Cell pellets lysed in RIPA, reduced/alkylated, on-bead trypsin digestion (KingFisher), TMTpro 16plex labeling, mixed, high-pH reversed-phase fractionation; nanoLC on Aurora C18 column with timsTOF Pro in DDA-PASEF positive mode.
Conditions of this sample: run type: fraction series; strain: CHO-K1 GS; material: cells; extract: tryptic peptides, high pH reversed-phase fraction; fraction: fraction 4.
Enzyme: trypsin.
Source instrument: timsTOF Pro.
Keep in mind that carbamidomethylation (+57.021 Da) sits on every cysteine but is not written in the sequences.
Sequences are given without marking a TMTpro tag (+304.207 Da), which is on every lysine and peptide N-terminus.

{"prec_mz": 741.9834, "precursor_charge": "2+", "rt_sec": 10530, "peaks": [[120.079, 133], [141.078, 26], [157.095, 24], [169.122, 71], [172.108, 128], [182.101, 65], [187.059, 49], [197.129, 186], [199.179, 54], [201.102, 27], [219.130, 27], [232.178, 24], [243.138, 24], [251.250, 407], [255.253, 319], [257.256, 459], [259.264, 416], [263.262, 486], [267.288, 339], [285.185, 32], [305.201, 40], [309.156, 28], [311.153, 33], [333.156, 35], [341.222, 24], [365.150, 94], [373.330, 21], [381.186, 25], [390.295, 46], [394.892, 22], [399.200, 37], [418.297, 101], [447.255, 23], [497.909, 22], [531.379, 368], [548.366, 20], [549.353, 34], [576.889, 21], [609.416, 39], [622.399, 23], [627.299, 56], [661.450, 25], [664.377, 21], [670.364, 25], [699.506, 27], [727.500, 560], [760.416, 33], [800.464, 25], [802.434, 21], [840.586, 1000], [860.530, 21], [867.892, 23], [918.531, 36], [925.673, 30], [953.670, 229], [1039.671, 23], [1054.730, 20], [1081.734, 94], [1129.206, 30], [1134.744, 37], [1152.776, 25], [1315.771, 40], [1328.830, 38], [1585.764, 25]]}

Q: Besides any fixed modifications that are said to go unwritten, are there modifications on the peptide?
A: No modification to report.

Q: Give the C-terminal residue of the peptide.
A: L/I, leucine or isoleucine.

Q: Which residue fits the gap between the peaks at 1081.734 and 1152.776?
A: Subtraction gives 71.042, which matches the residue mass of alanine (A) (71.037).

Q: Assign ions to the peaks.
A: 418.297 b1 +L, 531.379 b2 +L, 727.500 b4 +PV, 840.586 b5 +L, 953.670 b6 +I, 1081.734 b7 +Q, 1152.776 b8 +A, 243.138 y2-NH3, 1134.744 b8-H2O, 699.506 a4, 925.673 a6, 399.200 QAAQ internal

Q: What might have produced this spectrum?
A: LLPVLIQAAQL (prob. 99%)